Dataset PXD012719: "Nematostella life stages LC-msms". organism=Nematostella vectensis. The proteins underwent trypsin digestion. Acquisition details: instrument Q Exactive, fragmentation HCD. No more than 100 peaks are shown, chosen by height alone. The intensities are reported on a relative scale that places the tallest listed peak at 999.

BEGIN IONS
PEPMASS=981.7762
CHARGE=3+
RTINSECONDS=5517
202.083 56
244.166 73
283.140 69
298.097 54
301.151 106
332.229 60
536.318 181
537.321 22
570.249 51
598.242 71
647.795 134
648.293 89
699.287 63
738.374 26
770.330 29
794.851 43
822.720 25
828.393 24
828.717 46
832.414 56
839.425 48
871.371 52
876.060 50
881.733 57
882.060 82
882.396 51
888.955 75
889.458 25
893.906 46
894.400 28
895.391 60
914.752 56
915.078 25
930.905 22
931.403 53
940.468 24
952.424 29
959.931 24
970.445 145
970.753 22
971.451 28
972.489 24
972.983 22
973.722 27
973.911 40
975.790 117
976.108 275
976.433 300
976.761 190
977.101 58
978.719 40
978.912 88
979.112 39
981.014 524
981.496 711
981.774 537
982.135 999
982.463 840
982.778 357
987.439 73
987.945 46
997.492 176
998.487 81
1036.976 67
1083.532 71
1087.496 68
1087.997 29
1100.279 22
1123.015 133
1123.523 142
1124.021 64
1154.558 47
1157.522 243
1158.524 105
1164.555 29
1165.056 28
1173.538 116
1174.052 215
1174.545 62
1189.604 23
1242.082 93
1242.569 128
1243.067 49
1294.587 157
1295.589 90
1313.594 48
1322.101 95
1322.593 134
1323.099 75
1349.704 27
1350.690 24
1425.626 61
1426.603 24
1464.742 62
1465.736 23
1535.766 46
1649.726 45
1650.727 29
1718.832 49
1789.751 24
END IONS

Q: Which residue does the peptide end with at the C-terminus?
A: R, arginine.

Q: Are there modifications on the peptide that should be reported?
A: Yes. Reportable: carbamidomethylation on C4 and carbamidomethylation on C17.

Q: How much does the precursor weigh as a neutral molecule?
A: It is 2942.307 Da, since (m/z − 1.00728) × 3 gives that value.

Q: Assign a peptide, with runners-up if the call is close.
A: NSVC(+57.02)HTATVIANSYMHC(+57.02)GTTSDTFLR
P(correct): 99%

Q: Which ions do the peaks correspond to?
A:
202.083: b(2)
283.140: b(3)-H2O
298.097: internal C(+57.02)H
301.151: b(3)
536.318: y(4)
537.321: y(4) M+1
570.249: a(5)
598.242: b(5)
647.795: y(11)^2
648.293: y(11)^2 M+1
699.287: b(6)
738.374: y(6)
770.330: b(7)
794.851: y(13)^2
839.425: y(7)
871.371: b(8)
881.733: y(23)^3
882.060: y(23)^3 M+1
882.396: y(23)^3 M+2
893.906: b(16)^2
894.400: b(16)^2 M+1
895.391: y(15)^2
914.752: y(24)^3
915.078: y(24)^3 M+1
930.905: y(16)^2
940.468: y(8)
952.424: b(9)-H2O
970.445: b(9)
971.451: b(9) M+1
973.911: b(17)^2
975.790: prec-H2O^3
976.108: prec-NH3^3
978.912: y(17)-NH3^2
981.774: prec^3
987.439: y(17)^2
987.945: y(17)^2 M+1
997.492: y(9)
998.487: y(9) M+1
1036.976: y(18)^2
1083.532: b(10)
1087.496: y(19)^2
1087.997: y(19)^2 M+1
1123.015: y(20)^2
1123.523: y(20)^2 M+1
1124.021: y(20)^2 M+2
1154.558: b(11)
1157.522: y(10)
1158.524: y(10) M+1
1164.555: y(21)-H2O^2
1165.056: y(21)-H2O^2 M+1
1173.538: y(21)^2
1242.082: y(22)^2
1294.587: y(11)
1295.589: y(11) M+1
1313.594: y(23)-NH3^2
1322.101: y(23)^2
1322.593: y(23)^2 M+1
1323.099: y(23)^2 M+2
1425.626: y(12)
1649.726: b(15)
1650.727: b(15) M+1
1789.751: y(15)